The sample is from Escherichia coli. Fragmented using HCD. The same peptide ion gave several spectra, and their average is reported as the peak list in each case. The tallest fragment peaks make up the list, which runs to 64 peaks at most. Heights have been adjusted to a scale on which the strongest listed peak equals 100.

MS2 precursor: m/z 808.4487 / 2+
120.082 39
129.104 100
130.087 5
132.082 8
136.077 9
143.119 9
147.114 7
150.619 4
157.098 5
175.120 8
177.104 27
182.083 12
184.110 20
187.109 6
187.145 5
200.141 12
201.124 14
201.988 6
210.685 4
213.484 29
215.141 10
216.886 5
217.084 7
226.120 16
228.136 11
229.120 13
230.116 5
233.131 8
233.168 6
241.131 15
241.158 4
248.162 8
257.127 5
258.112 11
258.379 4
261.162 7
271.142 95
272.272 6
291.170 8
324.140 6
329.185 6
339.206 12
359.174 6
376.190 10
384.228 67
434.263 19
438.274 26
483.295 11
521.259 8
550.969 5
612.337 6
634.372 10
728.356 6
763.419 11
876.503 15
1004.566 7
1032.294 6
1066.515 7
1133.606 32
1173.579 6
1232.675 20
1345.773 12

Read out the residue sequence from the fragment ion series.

The precursor is at m/z 808.4487, its charge is 2+, and its neutral mass is 1614.883 Da.

y-ion series, C-terminus onward, starting at 19.018 (water plus a proton):
y1 147.114: +128.096 = K
y2 248.162: +101.048 = T
y4 434.263: +186.101 = a gap that could be S + V
y6 634.372: +200.109 = a gap that could be L/I + S, or T + V
y7 763.419: +129.047 = E
y8 876.503: +113.084 = L/I
y9 1004.566: +128.063 = Q
y10 1133.606: +129.040 = E
y11 1232.675: +99.069 = V
y12 1345.773: +113.098 = L/I
Going from the last y ion to the whole peptide (MH+): 270.12 = a gap, left open

In the b series, reading runs from the N-terminus and begins at a proton (1.007):
b 157.098: +156.091 = a gap that could be R, or G + V
b 271.142: +114.044 = N
b 384.228: +113.086 = L/I
b 483.295: +99.067 = V
b 612.337: +129.042 = E

Reading, N- to C-terminus: (156.091 Da)NLVEQLE(200.109 Da)(186.101 Da)TK (unresolved stretches are given as masses). Mass does not tell L from I, so L stands for either.

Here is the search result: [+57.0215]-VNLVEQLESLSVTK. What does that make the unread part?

- [+57.0215]-V: calculated 156.090, observed 156.091
- SL: calculated 200.116, observed 200.109
- SV: calculated 186.100, observed 186.101
Peptide mass: 1614.883 Da (calculated).

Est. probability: 99%
Ion assignments:
- 129.104: a1
- 130.087: y1-17
- 147.114: y1
- 157.098: b1
- 187.109: internal SV
- 200.141: internal NL-28
- 201.124: internal SL
- 217.084: internal ES
- 228.136: internal NL
- 229.120: internal VE
- 230.116: internal EQ-28
- 248.162: y2
- 258.112: internal EQ
- 271.142: b2
- 384.228: b3
- 434.263: y4
- 483.295: b4
- 612.337: b5
- 634.372: y6
- 763.419: y7
- 876.503: y8
- 1004.566: y9
- 1133.606: y10
- 1232.675: y11
- 1345.773: y12